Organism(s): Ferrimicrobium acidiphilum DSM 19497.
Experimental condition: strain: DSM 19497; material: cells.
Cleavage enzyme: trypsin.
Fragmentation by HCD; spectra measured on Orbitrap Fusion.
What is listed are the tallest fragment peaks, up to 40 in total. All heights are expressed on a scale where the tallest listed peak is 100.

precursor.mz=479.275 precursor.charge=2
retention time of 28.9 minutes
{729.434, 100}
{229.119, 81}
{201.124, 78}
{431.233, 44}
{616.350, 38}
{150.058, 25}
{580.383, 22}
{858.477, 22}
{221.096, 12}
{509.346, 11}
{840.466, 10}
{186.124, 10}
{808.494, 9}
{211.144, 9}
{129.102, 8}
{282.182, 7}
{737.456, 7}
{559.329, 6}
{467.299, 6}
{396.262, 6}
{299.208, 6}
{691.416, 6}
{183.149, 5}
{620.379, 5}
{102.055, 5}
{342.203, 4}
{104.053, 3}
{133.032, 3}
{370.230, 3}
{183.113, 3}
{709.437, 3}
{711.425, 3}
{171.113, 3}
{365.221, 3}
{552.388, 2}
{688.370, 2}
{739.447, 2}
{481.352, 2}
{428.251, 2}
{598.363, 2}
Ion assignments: 150.058 -> y1, 221.096 -> y2, 431.233 -> y4, 559.329 -> y5, 616.350 -> y6, 729.434 -> y7, 365.221 -> y7²⁺, 858.477 -> y8, 229.119 -> b2, 342.203 -> b3, 737.456 -> b7, 808.494 -> b8, 840.466 -> y8-H2O, 201.124 -> a2, 171.113 -> internal LG, 183.149 -> internal PI-CO, 186.124 -> internal GK, 211.144 -> internal PI, 282.182 -> internal PIA, 299.208 -> internal LGK, 396.262 -> internal LGKP, 428.251 -> internal ELGK, 102.055 -> imm E, 104.053 -> imm M
Best candidate: VELGKPIAM, 99%
Modifications: none | Formula: C43H76N10O12S | Cleavages seen: 7 of 8 | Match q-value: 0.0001 | Protein match: Elongation factor Tu (tuf, A0A0D8FWX0) | Protein positions: 362-370 | Organism: Ferrimicrobium acidiphilum | Cleavage: one end was not made by the enzyme